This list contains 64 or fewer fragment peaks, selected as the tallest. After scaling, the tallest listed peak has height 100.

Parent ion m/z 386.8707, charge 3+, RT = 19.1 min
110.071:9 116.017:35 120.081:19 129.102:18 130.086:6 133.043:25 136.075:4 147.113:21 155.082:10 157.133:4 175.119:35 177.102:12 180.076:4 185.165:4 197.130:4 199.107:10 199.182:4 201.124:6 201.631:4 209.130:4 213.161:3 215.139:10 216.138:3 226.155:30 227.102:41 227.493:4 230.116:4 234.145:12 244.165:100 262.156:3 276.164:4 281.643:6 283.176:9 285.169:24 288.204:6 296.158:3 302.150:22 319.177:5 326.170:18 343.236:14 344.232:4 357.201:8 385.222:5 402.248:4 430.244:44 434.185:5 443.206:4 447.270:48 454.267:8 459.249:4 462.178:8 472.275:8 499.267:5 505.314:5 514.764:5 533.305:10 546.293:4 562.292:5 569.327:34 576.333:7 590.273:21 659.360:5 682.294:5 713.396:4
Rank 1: KPGFC(+57.02)PEVPK (0.99)
Mods: carbamidomethylation on C5
Chemical formula: C53H83N13O14S
Precursor mass error: -0.0 ppm
Intensity explained: 62%
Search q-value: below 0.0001
Protein's organism: Bos taurus
Measured neutral mass: 1157.590 Da
What each peak is:
120.081: immonium F
129.102: y1-H2O
130.086: y1-NH3
133.043: immonium C(cam)
147.113: y1
155.082: internal PG
197.130: internal VP
199.107: internal PE-CO
209.130: b2-NH3
226.155: b2
227.102: internal PE
244.165: y2
276.164: y5-H2O^2
283.176: b3
285.169: y5^2
302.150: internal PGF
326.170: internal PEV
343.236: y3
402.248: a4
430.244: b4
454.267: y4-H2O
462.178: internal PGFC(+57.02)
472.275: y4
569.327: y5
590.273: b5

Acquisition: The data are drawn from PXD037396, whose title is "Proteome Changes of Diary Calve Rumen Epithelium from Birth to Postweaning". The material is from Bos taurus. Protease used: trypsin. Setup: Q Exactive HF, HCD.